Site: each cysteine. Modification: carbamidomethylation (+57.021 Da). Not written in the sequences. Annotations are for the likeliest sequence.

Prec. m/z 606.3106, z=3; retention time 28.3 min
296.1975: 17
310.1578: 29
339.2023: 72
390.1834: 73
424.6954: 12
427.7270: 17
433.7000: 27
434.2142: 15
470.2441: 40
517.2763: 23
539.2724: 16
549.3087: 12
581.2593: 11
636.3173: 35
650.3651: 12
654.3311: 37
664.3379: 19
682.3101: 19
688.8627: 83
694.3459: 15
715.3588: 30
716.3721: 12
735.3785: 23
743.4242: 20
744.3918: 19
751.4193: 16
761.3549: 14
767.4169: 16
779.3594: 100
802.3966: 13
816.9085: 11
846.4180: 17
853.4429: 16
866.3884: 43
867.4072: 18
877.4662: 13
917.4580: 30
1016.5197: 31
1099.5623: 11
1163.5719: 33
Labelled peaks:
339.2023	internal PIQ
390.1834	y7(2+)
424.6954	y8-18(2+)
433.7000	y8(2+)
470.2441	internal PIQM
581.2593	y5
654.3311	internal PIQMPS
682.3101	y6
715.3588	y7-64
751.4193	b7
761.3549	y7-18
779.3594	y7
802.3966	y8-64
816.9085	y15(2+)
866.3884	y8
1099.5623	y11-64
1163.5719	y11
What it could be: {"AIPIQMPSLSPTM[+15.9949]TEGK": 0.90}
Mods: oxidation on M13
Formula: C78H133N19O26S2
Mass error: -0.6 ppm
Share of listed intensity explained: 53%
Cleavages seen: 7 of 16
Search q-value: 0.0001
Stretches of unproven order: A1-I2, P3-M6, S8-L9, M13-K17

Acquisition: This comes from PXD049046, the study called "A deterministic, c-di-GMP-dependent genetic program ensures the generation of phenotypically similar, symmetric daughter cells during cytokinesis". Sample organism: Myxococcus xanthus. Proteins were proteolysed with trypsin. The mass spectrometer used was Orbitrap Exploris 480, with HCD as the fragmentation method.